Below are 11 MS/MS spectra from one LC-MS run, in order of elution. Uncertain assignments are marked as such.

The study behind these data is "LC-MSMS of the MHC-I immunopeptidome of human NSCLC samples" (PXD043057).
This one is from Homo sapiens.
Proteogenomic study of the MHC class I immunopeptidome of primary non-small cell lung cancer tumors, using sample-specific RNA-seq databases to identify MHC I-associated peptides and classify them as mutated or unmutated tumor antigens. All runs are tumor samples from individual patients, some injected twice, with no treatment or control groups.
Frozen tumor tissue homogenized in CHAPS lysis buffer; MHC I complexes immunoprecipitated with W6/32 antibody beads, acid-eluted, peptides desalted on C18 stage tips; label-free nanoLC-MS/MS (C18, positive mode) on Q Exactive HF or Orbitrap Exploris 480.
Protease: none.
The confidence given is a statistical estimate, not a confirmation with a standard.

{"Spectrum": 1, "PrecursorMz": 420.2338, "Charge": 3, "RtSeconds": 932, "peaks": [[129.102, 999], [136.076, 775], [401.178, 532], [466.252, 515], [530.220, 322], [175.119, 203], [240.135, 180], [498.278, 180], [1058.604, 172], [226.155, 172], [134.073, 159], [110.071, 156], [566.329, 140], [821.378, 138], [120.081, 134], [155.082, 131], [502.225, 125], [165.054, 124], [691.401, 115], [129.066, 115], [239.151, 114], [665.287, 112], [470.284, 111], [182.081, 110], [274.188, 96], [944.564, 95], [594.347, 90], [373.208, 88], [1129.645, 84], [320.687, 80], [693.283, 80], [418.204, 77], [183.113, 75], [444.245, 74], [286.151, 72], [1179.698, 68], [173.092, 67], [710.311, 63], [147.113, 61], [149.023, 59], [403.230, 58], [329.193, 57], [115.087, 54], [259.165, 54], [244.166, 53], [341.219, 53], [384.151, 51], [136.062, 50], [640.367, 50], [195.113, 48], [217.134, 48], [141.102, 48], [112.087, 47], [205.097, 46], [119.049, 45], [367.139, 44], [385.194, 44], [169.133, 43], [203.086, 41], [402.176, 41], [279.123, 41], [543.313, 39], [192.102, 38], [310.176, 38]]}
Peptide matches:
  EANSRGLKEVR | 0.85
  anything else | 0.15
Precursor error: +0.5 ppm | Matched intensity: 11% | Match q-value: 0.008 | Species: Homo sapiens | Measured neutral mass: 1257.680 Da | Stretches of unproven order: S4-K8
Interpreted peaks: {"y1": 175.12, "y2": 274.19, "y3": 403.23, "y8": 944.56, "y9": 1058.60, "y10": 1129.65, "b4-H2O": 384.15, "a2": 173.09, "R-NH3 immonium": 112.09}

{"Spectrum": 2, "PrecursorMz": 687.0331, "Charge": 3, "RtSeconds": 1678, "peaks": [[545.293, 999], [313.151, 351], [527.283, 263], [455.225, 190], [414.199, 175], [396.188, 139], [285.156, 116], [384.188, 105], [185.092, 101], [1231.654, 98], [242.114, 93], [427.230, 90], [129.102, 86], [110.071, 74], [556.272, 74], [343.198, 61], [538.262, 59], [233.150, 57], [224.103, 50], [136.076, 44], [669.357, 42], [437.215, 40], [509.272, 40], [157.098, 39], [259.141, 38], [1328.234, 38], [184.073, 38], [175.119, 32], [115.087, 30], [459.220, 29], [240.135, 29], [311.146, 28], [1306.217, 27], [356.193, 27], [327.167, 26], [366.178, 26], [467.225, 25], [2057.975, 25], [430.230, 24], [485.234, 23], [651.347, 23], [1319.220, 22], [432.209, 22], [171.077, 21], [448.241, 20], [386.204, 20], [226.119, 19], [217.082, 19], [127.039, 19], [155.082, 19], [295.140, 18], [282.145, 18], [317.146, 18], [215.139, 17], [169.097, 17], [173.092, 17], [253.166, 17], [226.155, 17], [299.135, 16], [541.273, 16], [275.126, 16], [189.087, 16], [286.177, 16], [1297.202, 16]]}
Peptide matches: not identified
Measured neutral mass: 2058.077 Da

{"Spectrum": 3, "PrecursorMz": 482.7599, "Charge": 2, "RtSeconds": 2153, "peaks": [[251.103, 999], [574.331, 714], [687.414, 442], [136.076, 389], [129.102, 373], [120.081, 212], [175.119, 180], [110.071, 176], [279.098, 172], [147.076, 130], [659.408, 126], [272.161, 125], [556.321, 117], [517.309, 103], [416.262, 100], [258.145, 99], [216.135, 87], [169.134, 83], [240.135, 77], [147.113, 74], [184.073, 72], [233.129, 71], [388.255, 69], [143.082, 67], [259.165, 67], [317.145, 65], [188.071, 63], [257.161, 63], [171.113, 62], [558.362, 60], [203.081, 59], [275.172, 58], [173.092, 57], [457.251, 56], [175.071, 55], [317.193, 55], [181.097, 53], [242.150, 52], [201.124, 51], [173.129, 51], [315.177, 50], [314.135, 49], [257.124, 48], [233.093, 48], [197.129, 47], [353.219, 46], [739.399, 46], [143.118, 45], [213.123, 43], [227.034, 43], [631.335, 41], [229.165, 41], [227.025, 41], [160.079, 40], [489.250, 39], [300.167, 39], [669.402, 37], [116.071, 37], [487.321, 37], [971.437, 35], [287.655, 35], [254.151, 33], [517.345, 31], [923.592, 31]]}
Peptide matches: unassigned
Measured neutral mass: 963.505 Da

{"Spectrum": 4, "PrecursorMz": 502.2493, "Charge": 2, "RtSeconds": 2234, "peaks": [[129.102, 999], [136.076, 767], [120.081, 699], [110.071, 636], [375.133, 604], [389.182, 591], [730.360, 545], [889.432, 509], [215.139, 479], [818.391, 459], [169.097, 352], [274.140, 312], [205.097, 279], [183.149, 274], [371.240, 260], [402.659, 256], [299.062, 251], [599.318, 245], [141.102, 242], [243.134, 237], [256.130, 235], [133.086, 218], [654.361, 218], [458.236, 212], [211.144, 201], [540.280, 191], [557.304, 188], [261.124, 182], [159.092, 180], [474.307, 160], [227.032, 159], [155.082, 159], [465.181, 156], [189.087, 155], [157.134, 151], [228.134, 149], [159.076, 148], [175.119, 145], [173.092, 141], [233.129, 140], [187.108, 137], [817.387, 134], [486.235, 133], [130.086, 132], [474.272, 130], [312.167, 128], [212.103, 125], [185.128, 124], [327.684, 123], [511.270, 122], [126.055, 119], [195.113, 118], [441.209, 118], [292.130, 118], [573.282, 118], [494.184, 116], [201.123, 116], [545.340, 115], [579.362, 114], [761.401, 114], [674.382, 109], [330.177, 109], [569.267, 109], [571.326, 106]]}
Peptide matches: unknown
Measured neutral mass: 1002.484 Da

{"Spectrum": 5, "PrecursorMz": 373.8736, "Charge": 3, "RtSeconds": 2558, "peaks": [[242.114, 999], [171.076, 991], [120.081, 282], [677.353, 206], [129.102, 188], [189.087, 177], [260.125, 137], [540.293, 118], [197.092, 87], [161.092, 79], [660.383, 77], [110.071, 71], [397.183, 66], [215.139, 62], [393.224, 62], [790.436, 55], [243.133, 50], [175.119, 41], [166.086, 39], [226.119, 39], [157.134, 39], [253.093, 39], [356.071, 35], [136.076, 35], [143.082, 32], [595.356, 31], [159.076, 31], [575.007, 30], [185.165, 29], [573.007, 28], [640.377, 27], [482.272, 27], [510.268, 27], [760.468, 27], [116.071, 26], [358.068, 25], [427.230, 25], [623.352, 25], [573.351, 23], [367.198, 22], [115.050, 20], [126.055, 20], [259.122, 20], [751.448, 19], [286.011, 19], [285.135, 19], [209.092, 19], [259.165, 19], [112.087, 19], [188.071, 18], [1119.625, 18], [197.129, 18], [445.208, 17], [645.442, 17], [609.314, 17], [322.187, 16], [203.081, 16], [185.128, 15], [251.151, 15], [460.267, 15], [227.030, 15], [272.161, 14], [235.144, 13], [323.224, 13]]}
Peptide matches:
  SNKLHFAFR | 0.99
Precursor error: +0.4 ppm | Matched intensity: 18% | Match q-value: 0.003 | Species: Homo sapiens | Measured neutral mass: 1118.599 Da | Stretches of unproven order: S1-K3
Interpreted peaks: {"y1": 175.12, "y2": 322.19, "y3": 393.22, "y4": 540.29, "y5": 677.35, "y6": 790.44, "H immonium": 110.07, "R-NH3 immonium": 112.09, "F immonium": 120.08}

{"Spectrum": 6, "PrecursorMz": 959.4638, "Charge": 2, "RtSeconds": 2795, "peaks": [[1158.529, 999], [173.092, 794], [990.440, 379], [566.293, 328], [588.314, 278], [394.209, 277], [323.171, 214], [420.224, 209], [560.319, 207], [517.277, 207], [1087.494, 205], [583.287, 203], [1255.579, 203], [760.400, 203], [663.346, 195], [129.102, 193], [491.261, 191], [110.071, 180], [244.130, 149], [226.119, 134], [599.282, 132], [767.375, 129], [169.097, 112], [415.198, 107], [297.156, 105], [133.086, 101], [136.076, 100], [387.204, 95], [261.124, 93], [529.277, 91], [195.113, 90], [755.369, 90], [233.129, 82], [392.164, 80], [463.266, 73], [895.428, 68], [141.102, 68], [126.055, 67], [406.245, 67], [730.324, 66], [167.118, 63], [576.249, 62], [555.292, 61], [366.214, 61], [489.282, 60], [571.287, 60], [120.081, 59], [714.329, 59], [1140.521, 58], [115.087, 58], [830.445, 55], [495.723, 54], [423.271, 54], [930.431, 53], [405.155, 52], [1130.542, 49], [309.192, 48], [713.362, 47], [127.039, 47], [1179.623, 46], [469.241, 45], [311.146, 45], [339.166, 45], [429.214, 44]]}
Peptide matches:
  MPYPSPGPYPAPPPPQAPG | 0.99
Precursor error: -0.0 ppm | Matched intensity: 74% | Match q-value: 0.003 | Species: Homo sapiens | Measured neutral mass: 1916.913 Da | Stretches of unproven order: M1-Y3, P4-S5, P6-G7, P8-Y9, P15-Q16, P18-G19
Interpreted peaks: {"y2": 173.09, "y3": 244.13, "y5": 469.24, "y6": 566.29, "y7": 663.35, "y8": 760.40, "b3": 392.16, "b5": 576.25, "b7": 730.32, "b9": 990.44, "b10": 1087.49, "b11": 1158.53, "b12": 1255.58, "y3-H2O": 226.12, "b11-H2O": 1140.52, "a11": 1130.54, "int. PA-CO": 141.10, "int. PP-CO": 167.12, "int. PA": 169.10, "int. PP": 195.11, "int. PY-CO": 233.13, "int. PY": 261.12, "int. PQA": 297.16, "int. PPQ": 323.17, "int. PSPG": 339.17, "int. PPQA": 394.21, "int. PGPY": 415.20, "int. PPPQ": 420.22, "int. PYPA": 429.21, "int. PPPQA": 491.26, "int. PPPPQ": 517.28, "int. PGPYPA": 583.29, "int. PPPPQA": 588.31, "int. PYPSPG": 599.28, "Y immonium": 136.08}

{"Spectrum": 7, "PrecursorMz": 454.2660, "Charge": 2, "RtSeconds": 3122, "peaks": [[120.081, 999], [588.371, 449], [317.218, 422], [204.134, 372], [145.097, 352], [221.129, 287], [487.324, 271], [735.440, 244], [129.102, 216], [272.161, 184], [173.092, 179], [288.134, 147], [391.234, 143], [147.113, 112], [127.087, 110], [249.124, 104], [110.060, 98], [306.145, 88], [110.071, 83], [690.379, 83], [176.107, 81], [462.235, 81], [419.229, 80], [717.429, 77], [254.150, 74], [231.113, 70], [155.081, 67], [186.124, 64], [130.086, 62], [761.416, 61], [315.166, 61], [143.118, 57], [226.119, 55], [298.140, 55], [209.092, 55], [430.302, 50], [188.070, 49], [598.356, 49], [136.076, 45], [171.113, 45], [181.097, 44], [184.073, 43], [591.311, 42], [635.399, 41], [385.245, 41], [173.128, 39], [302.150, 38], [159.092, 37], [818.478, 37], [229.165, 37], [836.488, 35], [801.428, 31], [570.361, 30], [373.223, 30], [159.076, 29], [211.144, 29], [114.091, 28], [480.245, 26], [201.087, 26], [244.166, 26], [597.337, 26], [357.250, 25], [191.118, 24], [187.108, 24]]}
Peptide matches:
  GYVTGIIGK | 0.98
Precursor error: -0.0 ppm | Matched intensity: 37% | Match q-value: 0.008 | Species: Homo sapiens | Measured neutral mass: 906.517 Da | Stretches of unproven order: G1-V3
Interpreted peaks: {"y1": 147.11, "y2": 204.13, "y3": 317.22, "y4": 430.30, "y5": 487.32, "y5++": 244.17, "y6": 588.37, "b6": 591.31, "b8": 761.42, "y1-H2O": 129.10, "y1-NH3": 130.09, "y2-H2O": 186.12, "y2-NH3": 187.11, "y6-H2O": 570.36, "b3-H2O": 302.15, "int. TGI-H2O": 254.15, "int. TGI": 272.16, "int. TGII": 385.25, "Y immonium": 136.08}

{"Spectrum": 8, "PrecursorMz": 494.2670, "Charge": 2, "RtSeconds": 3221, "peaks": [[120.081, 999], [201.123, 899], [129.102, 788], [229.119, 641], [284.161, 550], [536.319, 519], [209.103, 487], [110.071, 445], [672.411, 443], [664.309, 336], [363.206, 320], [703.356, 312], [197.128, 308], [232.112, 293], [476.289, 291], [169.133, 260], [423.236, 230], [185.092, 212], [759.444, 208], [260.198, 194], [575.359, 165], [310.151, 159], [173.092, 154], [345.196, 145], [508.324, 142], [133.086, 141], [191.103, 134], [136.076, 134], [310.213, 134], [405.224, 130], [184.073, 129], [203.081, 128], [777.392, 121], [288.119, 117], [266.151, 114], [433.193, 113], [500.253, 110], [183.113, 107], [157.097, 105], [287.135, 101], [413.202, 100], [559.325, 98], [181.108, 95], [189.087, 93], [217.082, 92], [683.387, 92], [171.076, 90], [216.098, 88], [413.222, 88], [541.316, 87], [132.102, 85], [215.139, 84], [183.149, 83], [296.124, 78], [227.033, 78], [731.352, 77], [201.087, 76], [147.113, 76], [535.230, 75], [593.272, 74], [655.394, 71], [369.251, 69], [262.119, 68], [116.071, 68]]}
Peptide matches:
  HATLLFNTA | 0.95
Precursor error: +0.9 ppm | Matched intensity: 29% | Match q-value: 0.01 | Species: Homo sapiens | Measured neutral mass: 986.519 Da | Stretches of unproven order: H1-A2, T8-A9
Interpreted peaks: {"y2": 191.10, "b2": 209.10, "b3": 310.15, "b4": 423.24, "b5": 536.32, "b6": 683.39, "y2-H2O": 173.09, "y3-H2O": 287.14, "y3-NH3": 288.12, "b4-H2O": 405.22, "a2": 181.11, "a5": 508.32, "a6": 655.39, "H immonium": 110.07, "F immonium": 120.08}
Looks chimeric with: VESPVICKI (2+), giving y1 132.10, b2 229.12, y2 260.20, y3 363.21, b4 413.20, y4 476.29, y5 575.36, y6 672.41, y7 759.44

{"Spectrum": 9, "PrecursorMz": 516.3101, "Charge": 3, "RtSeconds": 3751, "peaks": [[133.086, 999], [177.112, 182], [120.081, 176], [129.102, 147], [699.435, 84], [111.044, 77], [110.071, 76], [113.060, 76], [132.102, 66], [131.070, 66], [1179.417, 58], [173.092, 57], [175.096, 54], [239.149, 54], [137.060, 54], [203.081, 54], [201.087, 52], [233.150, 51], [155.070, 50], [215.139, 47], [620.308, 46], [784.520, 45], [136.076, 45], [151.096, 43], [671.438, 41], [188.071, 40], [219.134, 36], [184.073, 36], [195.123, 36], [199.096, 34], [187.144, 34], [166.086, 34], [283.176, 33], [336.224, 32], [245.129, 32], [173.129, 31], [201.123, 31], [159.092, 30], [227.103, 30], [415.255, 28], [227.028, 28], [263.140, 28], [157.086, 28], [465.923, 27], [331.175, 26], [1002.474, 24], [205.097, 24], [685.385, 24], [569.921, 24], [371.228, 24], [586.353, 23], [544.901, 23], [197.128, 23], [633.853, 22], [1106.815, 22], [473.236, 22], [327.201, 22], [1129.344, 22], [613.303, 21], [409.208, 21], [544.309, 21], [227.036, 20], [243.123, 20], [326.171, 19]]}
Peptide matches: unidentified
Measured neutral mass: 1545.908 Da

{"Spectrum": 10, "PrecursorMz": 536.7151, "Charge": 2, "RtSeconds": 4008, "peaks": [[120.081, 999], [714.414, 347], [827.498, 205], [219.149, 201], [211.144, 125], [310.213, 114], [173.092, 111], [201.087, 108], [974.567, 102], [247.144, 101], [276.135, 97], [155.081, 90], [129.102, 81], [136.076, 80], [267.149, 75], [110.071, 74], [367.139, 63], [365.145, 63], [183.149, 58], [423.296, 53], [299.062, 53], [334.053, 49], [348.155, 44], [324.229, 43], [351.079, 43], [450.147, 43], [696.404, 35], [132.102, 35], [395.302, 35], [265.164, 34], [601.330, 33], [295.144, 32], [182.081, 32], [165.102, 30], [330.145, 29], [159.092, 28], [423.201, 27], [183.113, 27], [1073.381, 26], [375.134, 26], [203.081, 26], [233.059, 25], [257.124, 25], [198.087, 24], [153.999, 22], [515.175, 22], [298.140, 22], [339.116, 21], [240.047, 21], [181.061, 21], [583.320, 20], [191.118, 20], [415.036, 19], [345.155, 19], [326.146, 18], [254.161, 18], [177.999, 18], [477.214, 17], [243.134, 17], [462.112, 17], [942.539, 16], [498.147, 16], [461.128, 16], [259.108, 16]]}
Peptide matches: unassigned
Measured neutral mass: 1071.416 Da

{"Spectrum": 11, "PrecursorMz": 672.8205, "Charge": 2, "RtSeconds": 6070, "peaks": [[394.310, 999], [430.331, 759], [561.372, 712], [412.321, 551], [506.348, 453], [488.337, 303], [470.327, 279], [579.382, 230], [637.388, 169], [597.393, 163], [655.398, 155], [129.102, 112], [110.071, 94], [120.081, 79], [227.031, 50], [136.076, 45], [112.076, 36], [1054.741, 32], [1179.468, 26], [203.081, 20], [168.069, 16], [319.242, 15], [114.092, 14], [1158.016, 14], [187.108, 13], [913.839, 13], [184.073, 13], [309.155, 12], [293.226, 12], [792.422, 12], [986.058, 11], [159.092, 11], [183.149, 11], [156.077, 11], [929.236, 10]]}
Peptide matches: not identified
Measured neutral mass: 1343.626 Da